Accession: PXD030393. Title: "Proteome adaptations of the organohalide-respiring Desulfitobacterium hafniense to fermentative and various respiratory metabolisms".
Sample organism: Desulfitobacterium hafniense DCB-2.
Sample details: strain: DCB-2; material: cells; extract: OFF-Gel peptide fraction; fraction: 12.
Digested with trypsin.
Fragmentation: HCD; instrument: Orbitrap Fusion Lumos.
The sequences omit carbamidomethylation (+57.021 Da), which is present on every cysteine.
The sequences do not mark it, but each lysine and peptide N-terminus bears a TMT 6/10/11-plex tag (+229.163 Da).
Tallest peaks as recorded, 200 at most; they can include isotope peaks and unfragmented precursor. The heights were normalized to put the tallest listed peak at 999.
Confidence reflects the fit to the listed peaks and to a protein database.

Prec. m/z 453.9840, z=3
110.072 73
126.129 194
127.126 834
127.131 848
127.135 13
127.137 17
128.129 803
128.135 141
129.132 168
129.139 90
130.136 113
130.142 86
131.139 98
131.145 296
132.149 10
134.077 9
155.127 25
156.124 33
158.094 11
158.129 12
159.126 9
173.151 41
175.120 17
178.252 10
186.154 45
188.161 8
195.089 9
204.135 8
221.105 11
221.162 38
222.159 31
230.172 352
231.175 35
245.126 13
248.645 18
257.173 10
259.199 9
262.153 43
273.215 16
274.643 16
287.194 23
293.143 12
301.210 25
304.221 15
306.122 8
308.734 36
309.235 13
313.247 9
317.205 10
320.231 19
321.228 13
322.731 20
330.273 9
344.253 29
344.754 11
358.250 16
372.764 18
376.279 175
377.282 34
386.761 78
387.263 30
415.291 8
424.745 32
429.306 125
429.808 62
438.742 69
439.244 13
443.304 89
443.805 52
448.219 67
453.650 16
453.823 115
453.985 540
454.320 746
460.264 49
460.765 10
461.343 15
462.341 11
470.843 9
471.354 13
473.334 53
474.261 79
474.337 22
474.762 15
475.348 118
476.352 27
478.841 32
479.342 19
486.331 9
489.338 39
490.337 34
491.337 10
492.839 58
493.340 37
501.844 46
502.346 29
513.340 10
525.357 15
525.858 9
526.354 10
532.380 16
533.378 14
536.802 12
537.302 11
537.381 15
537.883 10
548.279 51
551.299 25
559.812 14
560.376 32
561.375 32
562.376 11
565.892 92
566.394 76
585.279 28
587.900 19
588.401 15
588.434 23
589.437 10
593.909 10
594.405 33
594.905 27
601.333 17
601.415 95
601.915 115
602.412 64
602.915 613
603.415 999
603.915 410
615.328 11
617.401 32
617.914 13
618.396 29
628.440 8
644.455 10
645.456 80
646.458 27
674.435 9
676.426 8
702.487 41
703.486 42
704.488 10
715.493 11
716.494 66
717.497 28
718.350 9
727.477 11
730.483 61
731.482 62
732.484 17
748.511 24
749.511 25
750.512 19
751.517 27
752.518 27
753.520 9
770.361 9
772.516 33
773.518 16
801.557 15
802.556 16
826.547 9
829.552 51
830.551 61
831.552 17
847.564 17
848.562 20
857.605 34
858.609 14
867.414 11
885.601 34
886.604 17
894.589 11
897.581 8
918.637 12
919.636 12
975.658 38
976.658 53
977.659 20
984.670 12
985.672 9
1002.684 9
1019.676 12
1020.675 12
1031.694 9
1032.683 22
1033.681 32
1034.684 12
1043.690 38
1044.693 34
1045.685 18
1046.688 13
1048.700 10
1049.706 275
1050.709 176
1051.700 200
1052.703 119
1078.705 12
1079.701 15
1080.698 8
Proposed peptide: GKAGIVK (confidence 85%)
Chemical formula: C54[13C]12H117N12[15N]3O14; Theoretical neutral mass: 1358.9218 Da; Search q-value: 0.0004; Neutral mass: 1358.930 Da; Stretches of unproven order: none
Ions assigned: 127.131 reporter, 127.126 reporter, 128.129 reporter, 454.320 parent(3+) 13C, 453.985 parent(3+), 230.172 intact tag, 131.145 reporter, 126.129 reporter, 376.279 y1, 129.132 reporter, 128.135 reporter, 475.348 y2, 130.136 reporter, 131.139 reporter, 129.139 reporter, 443.304 b5(2+), 130.142 reporter, 645.456 y4, 386.761 b4(2+), 716.494 y5, 492.839 b6(2+), 443.805 b5(2+) 13C, 493.340 b6(2+) 13C, 231.175 intact tag 13C, 885.601 b5, 857.605 a5, 377.282 y1 13C, 772.516 b4, 387.263 b4(2+) 13C, 717.497 y5 13C, 646.458 y4 13C, 476.352 y2 13C, 588.434 y3, 287.194 b1, 322.731 b2(2+), 886.604 b5 13C, 127.137 reporter, 773.518 b4 13C, 358.250 b3(2+), 537.381 y6(2+), 858.609 a5 13C, 127.135 reporter, 984.670 b6, 715.493 b3, 644.455 b2, 537.883 y6(2+) 13C, 589.437 y3 13C, 132.149 reporter 13C, 259.199 a1, 985.672 b6 13C